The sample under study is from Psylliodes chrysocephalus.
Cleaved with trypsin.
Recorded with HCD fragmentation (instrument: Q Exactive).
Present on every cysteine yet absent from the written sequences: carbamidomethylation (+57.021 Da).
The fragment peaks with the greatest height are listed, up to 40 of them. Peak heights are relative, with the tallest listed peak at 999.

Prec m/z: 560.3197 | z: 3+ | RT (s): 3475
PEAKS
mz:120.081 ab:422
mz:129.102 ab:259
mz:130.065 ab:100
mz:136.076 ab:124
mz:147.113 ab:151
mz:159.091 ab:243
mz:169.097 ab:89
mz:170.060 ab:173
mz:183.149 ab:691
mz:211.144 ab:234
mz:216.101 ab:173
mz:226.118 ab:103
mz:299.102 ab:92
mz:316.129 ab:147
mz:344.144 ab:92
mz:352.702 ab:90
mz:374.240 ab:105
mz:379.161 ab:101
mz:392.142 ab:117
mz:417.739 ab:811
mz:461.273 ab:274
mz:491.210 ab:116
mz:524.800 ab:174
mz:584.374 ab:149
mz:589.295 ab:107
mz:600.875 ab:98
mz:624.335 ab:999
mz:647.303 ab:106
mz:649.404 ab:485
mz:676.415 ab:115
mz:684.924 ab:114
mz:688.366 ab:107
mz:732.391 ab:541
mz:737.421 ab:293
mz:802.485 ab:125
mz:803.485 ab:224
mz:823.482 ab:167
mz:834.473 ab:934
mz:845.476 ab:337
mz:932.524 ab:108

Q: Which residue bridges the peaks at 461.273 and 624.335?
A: The gap amounts to 163.062; the matching residue is tyrosine (Y) at residue mass 163.063.

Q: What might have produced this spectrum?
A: LKVDEFLPIYSQVK, probability 0.99

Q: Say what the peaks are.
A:
ion	m/z
y(5)	624.335
y(7)	834.473
y(7)^2	417.739
internal LP-CO	183.149
b(6)	732.391
Imm-F	120.081
b(7)	845.476
y(6)	737.421
y(4)	461.273
y(1)-H2O	129.102
internal LP	211.144
y(1)	147.113
Imm-Y	136.076
internal DEF	392.142
internal VDEF	491.210
internal PIYSQV	688.366
internal PIYSQ	589.295
y(3)	374.240
internal YSQ	379.161
internal VDE	344.144

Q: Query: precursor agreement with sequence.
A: Compared with the calculated m/z (560.3187), the error amounts to +1.9 ppm.

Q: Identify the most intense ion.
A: Peak m/z 624.335 -> y(5): the last 5 residues (YSQVK), charge 1+.